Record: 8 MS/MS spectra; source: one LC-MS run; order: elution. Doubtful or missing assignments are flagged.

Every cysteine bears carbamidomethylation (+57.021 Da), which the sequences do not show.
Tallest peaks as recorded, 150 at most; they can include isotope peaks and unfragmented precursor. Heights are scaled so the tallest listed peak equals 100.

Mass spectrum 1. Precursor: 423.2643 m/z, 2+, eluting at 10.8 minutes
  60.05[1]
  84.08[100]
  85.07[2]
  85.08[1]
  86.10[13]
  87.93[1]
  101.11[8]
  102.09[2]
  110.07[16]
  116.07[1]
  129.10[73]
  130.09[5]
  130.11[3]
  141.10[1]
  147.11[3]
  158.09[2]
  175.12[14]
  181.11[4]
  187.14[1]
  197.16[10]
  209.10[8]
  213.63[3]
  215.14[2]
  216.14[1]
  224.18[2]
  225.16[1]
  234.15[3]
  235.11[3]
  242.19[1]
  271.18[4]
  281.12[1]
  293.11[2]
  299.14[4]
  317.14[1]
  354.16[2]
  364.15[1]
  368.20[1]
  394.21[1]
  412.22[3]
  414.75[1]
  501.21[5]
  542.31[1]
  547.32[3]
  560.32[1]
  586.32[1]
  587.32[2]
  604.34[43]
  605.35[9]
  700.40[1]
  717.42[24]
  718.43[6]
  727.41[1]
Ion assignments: 84.08 K-NH3 immonium, 85.08 K-NH3 immonium isotope, 86.10 L/I immonium, 101.11 a1, 158.09 y1-NH3, 175.12 y1, 224.18 b2-H2O, 225.16 b2-NH3, 242.19 b2, 271.18 y2-NH3, 317.14 int(GGTT), 414.75 precursor-NH3^2, 547.32 y5, 587.32 y6-NH3, 604.34 y6, 605.35 y6 isotope, 700.40 y7-NH3, 717.42 y7, 718.43 y7 isotope
Top hit: KIGGTTLR
Match confidence: 90%
PTMs: none
Theoretical neutral mass: 844.5131 Da

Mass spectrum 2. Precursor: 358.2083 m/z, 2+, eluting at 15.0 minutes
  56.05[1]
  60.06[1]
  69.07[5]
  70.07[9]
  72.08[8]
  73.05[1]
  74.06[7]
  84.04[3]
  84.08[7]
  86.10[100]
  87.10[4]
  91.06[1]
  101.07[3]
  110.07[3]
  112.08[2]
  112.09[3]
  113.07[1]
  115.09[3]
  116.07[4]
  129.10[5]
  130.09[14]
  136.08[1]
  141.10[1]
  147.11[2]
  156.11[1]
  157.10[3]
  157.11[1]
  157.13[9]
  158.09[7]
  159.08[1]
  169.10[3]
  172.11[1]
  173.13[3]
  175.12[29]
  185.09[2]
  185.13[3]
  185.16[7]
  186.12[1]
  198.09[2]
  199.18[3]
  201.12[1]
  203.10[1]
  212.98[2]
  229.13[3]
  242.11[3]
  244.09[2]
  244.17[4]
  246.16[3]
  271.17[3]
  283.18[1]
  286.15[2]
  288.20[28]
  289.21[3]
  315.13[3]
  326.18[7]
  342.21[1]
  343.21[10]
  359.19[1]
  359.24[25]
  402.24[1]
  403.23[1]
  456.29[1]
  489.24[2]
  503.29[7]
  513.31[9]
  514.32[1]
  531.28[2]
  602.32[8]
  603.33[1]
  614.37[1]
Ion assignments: 72.08 V immonium, 84.04 E-H2O immonium, 86.10 L/I immonium, 87.10 L/I immonium isotope, 112.09 R-NH3 immonium, 129.10 int(VG-CO), 157.10 int(VG), 157.11 y1-H2O, 157.13 a2, 158.09 y1-NH3, 175.12 y1, 185.13 b2, 229.13 y2-NH3, 246.16 y2, 286.15 y3-NH3, 402.24 y4, 531.28 y5, 602.32 y6
Top hit: IAEVGAR
Match confidence: 30%
Also possible: LAGDLAR, 10%
The evidence is split between these peptides.

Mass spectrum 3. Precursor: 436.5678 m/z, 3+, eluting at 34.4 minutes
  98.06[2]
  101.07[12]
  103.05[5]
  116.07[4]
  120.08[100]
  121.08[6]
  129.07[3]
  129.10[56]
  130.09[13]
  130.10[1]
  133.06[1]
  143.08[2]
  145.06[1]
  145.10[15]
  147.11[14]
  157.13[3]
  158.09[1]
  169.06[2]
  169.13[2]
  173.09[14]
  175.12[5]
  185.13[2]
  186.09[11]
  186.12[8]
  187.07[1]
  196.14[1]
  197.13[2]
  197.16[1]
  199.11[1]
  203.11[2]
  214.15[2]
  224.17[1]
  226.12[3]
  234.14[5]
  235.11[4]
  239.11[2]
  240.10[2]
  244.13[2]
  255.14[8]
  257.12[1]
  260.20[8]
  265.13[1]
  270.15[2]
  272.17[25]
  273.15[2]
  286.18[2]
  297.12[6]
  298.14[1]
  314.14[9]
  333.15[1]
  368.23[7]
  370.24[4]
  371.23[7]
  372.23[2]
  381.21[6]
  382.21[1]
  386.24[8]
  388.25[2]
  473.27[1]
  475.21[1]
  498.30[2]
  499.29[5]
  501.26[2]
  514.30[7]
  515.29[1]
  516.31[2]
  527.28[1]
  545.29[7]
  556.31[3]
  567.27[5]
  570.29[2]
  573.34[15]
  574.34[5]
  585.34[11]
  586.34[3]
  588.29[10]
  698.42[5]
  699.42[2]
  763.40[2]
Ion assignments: 101.07 Q immonium, 120.08 F immonium, 121.08 F immonium isotope, 129.10 y1-H2O, 130.09 y1-NH3, 130.10 y1-H2O isotope, 145.06 b2, 147.11 y1, 158.09 int(GQ-CO), 186.09 int(GQ), 186.12 int(GK), 255.14 b3-H2O, 257.12 int(QQ), 260.20 y2, 273.15 b3, 314.14 int(GQQ), 333.15 int(FGQ), 368.23 b4-H2O, 370.24 y3-H2O, 371.23 y3-NH3, 386.24 b4, 388.25 y3, 473.27 b5, 499.29 y4-NH3, 516.31 y4, 556.31 y5-NH3, 570.29 b6-H2O, 573.34 y5, 574.34 y5 isotope, 588.29 b6
Top hit: SGKLSDFGQQLK
Match confidence: 90%
PTMs: none
Theoretical neutral mass: 1306.6881 Da

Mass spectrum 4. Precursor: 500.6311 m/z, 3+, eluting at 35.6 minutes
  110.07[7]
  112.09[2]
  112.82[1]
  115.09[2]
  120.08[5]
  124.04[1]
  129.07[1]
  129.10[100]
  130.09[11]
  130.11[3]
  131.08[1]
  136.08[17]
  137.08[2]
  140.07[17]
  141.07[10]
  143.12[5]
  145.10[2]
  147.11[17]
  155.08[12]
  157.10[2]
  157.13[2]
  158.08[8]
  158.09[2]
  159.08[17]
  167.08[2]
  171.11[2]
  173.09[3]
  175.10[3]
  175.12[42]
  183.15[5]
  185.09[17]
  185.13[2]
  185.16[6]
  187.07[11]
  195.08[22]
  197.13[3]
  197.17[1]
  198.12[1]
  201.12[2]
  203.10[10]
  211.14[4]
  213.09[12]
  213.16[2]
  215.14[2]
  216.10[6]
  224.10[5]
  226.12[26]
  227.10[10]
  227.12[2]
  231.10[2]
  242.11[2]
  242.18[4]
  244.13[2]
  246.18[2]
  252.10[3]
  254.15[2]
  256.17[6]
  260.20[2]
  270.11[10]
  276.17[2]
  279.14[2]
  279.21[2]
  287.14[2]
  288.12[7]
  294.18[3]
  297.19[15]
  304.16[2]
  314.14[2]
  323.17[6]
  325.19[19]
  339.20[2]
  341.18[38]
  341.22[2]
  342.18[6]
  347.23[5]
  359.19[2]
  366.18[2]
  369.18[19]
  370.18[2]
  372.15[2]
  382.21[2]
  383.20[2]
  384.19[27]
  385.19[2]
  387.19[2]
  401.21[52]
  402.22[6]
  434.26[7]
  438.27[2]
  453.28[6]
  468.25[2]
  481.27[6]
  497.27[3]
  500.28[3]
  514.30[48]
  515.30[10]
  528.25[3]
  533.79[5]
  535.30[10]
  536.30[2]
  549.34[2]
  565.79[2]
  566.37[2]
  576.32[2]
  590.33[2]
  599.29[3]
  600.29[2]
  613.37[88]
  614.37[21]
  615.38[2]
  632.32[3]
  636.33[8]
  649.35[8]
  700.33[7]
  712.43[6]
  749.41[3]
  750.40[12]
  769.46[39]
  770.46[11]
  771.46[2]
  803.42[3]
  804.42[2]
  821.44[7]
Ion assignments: 129.10 y1-H2O, 130.09 y1-NH3, 130.11 y1-H2O isotope, 147.11 y1, 242.18 b2, 260.20 y2, 347.23 y3, 434.26 y4, 549.34 b6-NH3, 566.37 b6, 632.32 y6-NH3, 649.35 y6, 750.40 y7, 803.42 y8-H2O, 804.42 y8-H2O isotope, 821.44 y8
Top hit: IKPGAVLATNTSSLK
Match confidence: 90%
PTMs: none
Theoretical neutral mass: 1498.8719 Da

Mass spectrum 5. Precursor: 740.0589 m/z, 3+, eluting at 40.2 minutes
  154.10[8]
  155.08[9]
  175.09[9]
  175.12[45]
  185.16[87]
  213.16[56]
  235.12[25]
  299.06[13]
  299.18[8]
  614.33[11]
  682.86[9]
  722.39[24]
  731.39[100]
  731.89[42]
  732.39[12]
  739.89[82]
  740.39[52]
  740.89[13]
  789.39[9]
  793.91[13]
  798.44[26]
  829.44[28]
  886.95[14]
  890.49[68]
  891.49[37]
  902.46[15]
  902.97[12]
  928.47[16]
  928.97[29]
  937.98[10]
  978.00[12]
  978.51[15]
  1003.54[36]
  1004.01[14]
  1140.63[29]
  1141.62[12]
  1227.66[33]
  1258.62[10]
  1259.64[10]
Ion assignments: 175.12 y1, 185.16 a2, 213.16 b2, 235.12 int(PH), 614.33 y12^2, 682.86 y13^2, 722.39 y14-H2O^2, 731.39 y14^2, 731.89 y14^2 isotope, 732.39 y14^2 2nd isotope, 890.49 y9, 891.49 y9 isotope, 902.46 y18^2, 902.97 y18^2 isotope, 928.97 y19-H2O^2, 937.98 y19^2, 978.00 b20-H2O^2, 978.51 b20-NH3^2, 1140.63 y11, 1141.62 y11 isotope, 1227.66 y12
Top hit: VIMAGGIDPHSHIGGGKMTIAR
Match confidence: 90%
PTMs: none
Theoretical neutral mass: 2217.1511 Da

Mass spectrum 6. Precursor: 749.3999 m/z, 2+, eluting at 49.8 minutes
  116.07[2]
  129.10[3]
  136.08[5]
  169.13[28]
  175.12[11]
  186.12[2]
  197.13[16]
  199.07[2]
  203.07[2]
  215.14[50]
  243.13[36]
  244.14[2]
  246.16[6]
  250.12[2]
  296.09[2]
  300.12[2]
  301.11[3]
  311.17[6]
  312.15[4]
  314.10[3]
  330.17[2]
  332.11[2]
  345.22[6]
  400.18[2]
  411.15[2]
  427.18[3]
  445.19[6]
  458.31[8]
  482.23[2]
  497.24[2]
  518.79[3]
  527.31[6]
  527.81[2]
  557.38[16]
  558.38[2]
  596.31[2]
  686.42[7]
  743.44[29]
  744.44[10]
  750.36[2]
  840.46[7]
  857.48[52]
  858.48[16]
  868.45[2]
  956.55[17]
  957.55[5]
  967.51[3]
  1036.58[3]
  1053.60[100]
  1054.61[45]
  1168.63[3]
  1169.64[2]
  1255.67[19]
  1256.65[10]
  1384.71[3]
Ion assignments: 175.12 y1, 203.07 int(SD), 215.14 a2, 243.13 b2, 244.14 b2 isotope, 312.15 b3-H2O, 314.10 int(ESD-H2O), 330.17 b3, 332.11 int(ESD), 427.18 b4-H2O, 445.19 b4, 518.79 y9-NH3^2, 527.31 y9^2, 527.81 y9^2 isotope, 1036.58 y9-NH3, 1053.60 y9, 1054.61 y9 isotope, 1168.63 y10, 1169.64 y10 isotope, 1255.67 y11, 1384.71 y12
Top hit: LESDGPALFHQKR
Match confidence: 50%

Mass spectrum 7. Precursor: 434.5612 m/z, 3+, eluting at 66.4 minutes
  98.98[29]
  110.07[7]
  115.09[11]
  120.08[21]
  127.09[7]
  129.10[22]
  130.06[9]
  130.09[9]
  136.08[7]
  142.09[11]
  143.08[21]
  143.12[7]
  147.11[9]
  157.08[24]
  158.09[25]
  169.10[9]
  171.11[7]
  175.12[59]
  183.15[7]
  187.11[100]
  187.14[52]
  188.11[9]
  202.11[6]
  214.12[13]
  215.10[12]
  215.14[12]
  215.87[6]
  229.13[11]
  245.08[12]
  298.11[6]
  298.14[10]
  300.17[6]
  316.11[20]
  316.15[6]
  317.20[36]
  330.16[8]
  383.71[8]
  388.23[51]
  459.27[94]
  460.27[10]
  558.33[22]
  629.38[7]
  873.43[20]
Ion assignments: no assignments
Top hit: none found

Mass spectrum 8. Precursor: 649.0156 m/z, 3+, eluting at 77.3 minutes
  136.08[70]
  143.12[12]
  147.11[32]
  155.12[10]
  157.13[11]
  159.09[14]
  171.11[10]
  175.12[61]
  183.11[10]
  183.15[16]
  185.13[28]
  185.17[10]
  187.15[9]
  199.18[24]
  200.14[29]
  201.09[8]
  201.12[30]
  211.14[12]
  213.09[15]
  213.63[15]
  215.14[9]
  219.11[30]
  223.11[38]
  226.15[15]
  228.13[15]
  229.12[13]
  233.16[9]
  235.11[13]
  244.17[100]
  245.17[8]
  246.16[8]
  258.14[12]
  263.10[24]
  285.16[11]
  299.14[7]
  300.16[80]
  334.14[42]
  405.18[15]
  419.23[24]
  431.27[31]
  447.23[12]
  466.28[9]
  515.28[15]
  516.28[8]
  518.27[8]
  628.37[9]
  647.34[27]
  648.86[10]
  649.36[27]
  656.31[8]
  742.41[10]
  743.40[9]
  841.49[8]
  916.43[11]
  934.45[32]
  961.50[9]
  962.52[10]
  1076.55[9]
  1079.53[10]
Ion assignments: 147.11 y1, 183.11 b2-NH3, 200.14 b2, 223.11 b4-NH3^2, 226.15 y2-H2O, 244.17 y2, 245.17 y2 isotope, 258.14 y5^2, 285.16 int(AVN), 300.16 int(EVA), 515.28 y5, 516.28 y5 isotope, 628.37 y6, 742.41 y7, 841.49 y8, 916.43 b8-H2O, 934.45 b8
Top hit: AKFDETIEVAVNLGVDPK
Match confidence: 90%
PTMs: none
Theoretical neutral mass: 1944.0204 Da

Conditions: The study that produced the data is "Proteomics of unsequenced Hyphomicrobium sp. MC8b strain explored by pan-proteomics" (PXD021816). Taxon: Hyphomicrobium sp. MC8b. Experimental condition: strain: MC8b; material: cells; medium: mineral minimal medium; time: exponential phase; genome: PRJEB40967. Proteolysis: trypsin. These spectra were measured on Q Exactive HF.